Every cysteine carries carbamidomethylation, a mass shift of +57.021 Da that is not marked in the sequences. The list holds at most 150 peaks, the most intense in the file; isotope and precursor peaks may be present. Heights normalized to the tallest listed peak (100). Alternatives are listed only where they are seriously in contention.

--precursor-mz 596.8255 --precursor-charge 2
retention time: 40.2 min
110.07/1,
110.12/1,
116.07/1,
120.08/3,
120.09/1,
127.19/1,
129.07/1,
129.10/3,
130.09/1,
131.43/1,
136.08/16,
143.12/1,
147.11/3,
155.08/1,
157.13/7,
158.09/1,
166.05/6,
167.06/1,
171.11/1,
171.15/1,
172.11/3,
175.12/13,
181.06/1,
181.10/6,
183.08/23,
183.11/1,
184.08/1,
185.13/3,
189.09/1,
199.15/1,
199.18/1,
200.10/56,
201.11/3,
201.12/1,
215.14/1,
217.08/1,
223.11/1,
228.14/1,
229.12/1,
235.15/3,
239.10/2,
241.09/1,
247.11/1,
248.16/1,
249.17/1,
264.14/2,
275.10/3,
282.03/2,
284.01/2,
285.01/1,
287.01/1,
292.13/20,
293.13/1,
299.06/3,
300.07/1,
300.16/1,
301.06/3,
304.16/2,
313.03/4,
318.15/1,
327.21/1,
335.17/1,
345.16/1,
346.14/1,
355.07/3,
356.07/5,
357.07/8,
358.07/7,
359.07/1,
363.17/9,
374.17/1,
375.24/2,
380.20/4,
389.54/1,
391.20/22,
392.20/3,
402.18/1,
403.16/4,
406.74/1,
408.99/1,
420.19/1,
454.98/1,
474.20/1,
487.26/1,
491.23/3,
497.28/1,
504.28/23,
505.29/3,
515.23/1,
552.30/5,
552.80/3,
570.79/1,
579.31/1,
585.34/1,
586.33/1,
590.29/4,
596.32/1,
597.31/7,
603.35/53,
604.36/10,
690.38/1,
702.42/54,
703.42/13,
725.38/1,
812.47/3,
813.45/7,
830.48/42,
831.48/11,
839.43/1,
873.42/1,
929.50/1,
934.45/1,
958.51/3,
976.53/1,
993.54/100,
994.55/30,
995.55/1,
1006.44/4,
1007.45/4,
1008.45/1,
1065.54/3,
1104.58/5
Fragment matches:
m/z 175.12: y1
m/z 304.16: y2
m/z 391.20: y3
m/z 504.28: y4
m/z 603.35: y5
m/z 702.42: y6
m/z 830.48: y7
m/z 993.54: y8
m/z 497.28: y8++
m/z 200.10: b2
m/z 363.17: b3
m/z 491.23: b4
m/z 590.29: b5
m/z 158.09: y1-NH3
m/z 374.17: y3-NH3
m/z 585.34: y5-H2O
m/z 812.47: y7-H2O
m/z 813.45: y7-NH3
m/z 406.74: y7-H2O++
m/z 1104.58: y9-NH3
m/z 552.30: y9-H2O++
m/z 183.08: b2-NH3
m/z 345.16: b3-H2O
m/z 346.14: b3-NH3
m/z 474.20: b4-NH3
m/z 172.11: a2
m/z 335.17: a3
m/z 171.15: int. VV-CO
m/z 183.11: int. LS-H2O
m/z 189.09: int. SE-CO
m/z 199.15: int. VV
m/z 201.12: int. LS
m/z 217.08: int. SE
m/z 228.14: int. QV
m/z 264.14: int. QY-CO
m/z 292.13: int. QY
m/z 327.21: int. QVV
m/z 420.19: int. QYQ
m/z 136.08: immonium Y
m/z 184.08: b2-NH3 M+1
m/z 201.11: b2 M+1
m/z 293.13: int. QY M+1
m/z 392.20: y3 M+1
m/z 505.29: y4 M+1
m/z 552.80: y9-H2O++ M+1
m/z 604.36: y5 M+1
m/z 703.42: y6 M+1
m/z 831.48: y7 M+1
m/z 994.55: y8 M+1
m/z 995.55: y8 M+2
Peptide: AQYQVVLSER
Confidence in the match: 0.99
Elemental formula: C52H85N15O17; Precursor error: +9.8 ppm; From protein: Nicotinate phosphoribosyltransferase (NAPRT, Q6XQN6); Location: 515-524; Organism: Homo sapiens; Observed mass: 1191.636 Da; Residues the ladder does not order: A1-Q2

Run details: Organism of origin: Homo sapiens. Fragmented by HCD.